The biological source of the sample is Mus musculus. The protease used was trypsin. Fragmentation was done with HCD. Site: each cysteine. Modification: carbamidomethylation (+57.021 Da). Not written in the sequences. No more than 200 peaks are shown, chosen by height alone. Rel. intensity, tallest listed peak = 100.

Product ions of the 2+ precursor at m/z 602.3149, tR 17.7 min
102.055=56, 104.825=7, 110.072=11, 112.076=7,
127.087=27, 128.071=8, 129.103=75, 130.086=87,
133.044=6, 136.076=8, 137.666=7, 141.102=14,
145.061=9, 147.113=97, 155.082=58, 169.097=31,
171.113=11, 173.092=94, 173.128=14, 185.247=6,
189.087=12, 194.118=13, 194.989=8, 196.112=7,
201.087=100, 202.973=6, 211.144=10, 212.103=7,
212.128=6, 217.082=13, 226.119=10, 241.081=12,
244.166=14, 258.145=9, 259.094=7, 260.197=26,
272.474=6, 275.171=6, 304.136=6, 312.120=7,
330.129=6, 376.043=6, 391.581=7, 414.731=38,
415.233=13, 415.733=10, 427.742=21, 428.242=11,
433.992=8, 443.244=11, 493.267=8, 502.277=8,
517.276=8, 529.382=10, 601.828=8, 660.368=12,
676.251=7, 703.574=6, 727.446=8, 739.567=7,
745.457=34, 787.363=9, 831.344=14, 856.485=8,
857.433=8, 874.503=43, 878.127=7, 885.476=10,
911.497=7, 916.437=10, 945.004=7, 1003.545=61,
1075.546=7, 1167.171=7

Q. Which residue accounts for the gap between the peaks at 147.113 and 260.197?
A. Subtraction gives 113.084, which matches the residue mass of leucine or isoleucine (L/I) (113.084).

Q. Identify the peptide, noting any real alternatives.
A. AEEESERLLK
Match confidence: 99%

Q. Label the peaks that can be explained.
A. 147.113: y(1); 260.197: y(2); 529.382: y(4); 745.457: y(6); 874.503: y(7); 1003.545: y(8); 502.277: y(8)^2; 201.087: b(2); 330.129: b(3); 831.344: b(7); 129.103: y(1)-H2O; 130.086: y(1)-NH3; 727.446: y(6)-H2O; 856.485: y(7)-H2O; 493.267: y(8)-H2O^2; 312.120: b(3)-H2O; 173.092: a(2); 189.087: internal ES-CO; 217.082: internal ES; 241.081: internal EE-H2O; 259.094: internal EE; 102.055: imm. E

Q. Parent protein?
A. Asparagine synthetase [glutamine-hydrolyzing] (Asns, Q61024), residues 386 to 395.

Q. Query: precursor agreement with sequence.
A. Calculated m/z 602.3144 implies an error of +0.8 ppm.

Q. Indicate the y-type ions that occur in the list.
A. y1, y2, y4, y6, y7 and y8.

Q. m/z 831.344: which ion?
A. Peak at m/z 831.344, assigned b(7): the first 7 residues (AEEESER), charge 1+.